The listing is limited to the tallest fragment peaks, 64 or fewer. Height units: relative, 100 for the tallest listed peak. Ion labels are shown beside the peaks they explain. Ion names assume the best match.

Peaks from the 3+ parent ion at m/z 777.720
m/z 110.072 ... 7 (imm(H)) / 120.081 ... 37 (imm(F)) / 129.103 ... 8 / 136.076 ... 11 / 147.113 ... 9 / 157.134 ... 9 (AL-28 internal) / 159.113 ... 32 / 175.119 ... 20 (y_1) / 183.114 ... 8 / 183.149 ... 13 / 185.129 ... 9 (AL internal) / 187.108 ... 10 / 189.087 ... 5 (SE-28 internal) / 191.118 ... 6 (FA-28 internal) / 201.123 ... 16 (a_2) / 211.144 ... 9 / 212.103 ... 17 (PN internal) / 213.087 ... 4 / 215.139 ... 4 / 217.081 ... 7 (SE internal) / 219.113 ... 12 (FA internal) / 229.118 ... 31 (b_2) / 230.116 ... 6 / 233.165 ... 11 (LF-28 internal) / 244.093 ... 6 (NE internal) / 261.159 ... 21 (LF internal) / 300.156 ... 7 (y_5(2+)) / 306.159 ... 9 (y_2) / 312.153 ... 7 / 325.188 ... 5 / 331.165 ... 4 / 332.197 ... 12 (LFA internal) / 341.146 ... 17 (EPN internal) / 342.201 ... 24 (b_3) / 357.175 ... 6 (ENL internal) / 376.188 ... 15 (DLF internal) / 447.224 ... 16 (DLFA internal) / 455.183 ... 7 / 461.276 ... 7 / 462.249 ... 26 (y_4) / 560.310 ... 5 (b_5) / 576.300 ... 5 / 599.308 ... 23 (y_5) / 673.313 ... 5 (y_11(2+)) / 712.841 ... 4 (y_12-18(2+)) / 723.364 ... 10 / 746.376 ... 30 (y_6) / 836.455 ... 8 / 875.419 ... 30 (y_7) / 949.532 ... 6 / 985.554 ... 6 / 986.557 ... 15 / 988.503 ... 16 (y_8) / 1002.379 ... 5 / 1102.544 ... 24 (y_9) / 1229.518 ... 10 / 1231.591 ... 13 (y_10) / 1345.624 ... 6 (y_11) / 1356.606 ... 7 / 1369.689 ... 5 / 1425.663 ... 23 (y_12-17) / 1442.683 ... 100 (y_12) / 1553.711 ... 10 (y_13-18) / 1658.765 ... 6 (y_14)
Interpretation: LDLFALSEPNENLEFHGVMR
Assignment confidence: 99%
Mods: none | Calculated mass: 2330.1365 Da | Backbone bonds with an ion: 15 of 19 | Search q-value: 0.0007 | Residues the ladder does not order: L1-D2, F4-A5, S7-E8, G17-V18

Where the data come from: The study's record names Spodoptera frugiperda and Trichoplusia ni. Recorded for this sample: strain: Sf21; material: cells; extract: tryptic peptides, high pH reversed-phase prefractionated; method: MaxQuant Andromeda peak list, HCD FTMS. Proteins were proteolysed with trypsin. The peak lists were processed by MaxQuant, which moves fragments of known charge to their 1+ m/z.